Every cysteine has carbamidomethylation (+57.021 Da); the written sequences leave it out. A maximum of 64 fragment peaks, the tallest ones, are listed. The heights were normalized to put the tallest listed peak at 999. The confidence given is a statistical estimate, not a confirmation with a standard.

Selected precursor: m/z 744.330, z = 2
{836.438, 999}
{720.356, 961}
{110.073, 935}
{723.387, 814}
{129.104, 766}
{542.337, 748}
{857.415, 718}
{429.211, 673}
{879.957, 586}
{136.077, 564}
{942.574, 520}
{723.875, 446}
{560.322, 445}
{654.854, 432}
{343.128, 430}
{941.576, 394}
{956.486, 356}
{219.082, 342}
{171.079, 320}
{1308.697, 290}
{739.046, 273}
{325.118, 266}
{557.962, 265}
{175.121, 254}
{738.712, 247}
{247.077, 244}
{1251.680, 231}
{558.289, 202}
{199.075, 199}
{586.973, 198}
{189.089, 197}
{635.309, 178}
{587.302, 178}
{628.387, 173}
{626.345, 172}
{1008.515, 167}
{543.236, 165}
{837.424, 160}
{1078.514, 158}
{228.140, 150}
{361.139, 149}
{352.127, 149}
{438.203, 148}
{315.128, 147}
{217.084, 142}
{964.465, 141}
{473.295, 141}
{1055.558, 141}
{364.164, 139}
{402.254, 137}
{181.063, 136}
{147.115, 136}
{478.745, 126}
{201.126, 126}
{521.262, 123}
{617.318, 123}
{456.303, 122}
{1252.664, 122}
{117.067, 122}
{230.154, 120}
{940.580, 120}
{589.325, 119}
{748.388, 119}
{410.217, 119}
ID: DMYNDTLNGSTEK (confidence 0.90)
Formula: C60H94N16O26S
Theoretical neutral mass: 1486.6246 Da
Intensity explained: 15%
Bonds covered: 7 of 12
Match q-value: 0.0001
From protein: KH domain-containing RNA-binding protein QKI (QKI, Q96PU8)
Observed mass: 1486.645 Da
Residues the ladder does not order: D1-M2, D5-T6, G9-E12
Fragment ions:
y1: 147.115
y5: 521.262
y6: 635.309
y7: 748.388
y9: 964.465
y10: 1078.514
b2: 247.077
y1-H2O: 129.104
a2: 219.082
Imm-Y: 136.077

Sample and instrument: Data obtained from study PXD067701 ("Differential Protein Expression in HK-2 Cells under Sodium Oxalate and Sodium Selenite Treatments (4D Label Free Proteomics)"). Sample source (organism): Homo sapiens. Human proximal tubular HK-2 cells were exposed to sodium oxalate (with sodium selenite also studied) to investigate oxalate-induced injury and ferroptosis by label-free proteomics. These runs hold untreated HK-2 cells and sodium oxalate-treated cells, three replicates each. Conditions of this sample: strain: HK-2; material: cells. Proteins were proteolysed with trypsin. The instrument was Q Exactive, and the fragmentation method was HCD.